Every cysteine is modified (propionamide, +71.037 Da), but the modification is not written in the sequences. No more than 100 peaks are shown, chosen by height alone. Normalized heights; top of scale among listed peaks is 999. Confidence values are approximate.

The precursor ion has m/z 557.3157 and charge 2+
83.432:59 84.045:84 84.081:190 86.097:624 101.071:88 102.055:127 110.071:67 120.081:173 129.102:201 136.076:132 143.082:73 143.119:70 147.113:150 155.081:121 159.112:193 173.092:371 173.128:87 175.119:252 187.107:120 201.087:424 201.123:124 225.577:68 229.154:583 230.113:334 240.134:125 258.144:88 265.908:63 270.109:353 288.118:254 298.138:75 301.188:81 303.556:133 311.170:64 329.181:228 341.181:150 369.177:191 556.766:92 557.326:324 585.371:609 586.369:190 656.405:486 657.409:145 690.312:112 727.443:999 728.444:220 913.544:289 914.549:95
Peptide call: AESVAAPITVR (99%)
PTMs: none
Monoisotopic mass: 1112.6190 Da
Precursor mass error: -1.9 ppm
Matched intensity: 67%
Bond coverage: 6 of 10
Stretches of unproven order: A1-E2, P7-V10
Peak annotations: 84.05 [Imm-E-H2O] | 86.10 [Imm-L/I] | 102.06 [Imm-E] | 143.08 [int(AA)] | 159.11 [int(SV-CO)] | 173.09 [a2] | 173.13 [int(TV-CO)] | 175.12 [y1] | 187.11 [int(SV)] | 201.09 [b2] | 201.12 [int(TV)] | 240.13 [int(AAP)] | 258.14 [int(SVA)] | 270.11 [b3-H2O] | 288.12 [b3] | 329.18 [int(SVAA)] | 369.18 [b4-H2O] | 585.37 [y5] | 586.37 [y5 13C] | 656.41 [y6] | 657.41 [y6 13C] | 727.44 [y7] | 728.44 [y7 13C] | 913.54 [y9] | 914.55 [y9 13C]

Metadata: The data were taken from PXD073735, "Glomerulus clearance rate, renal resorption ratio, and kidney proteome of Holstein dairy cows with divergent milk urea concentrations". Sample organism: Bos taurus. Conditions of this sample: strain: German Holstein; material: kidney cortex and medulla; medium: total mixed ration, 15% crude protein. Enzymatic digestion was performed using trypsin. MS used: Q Exactive HF.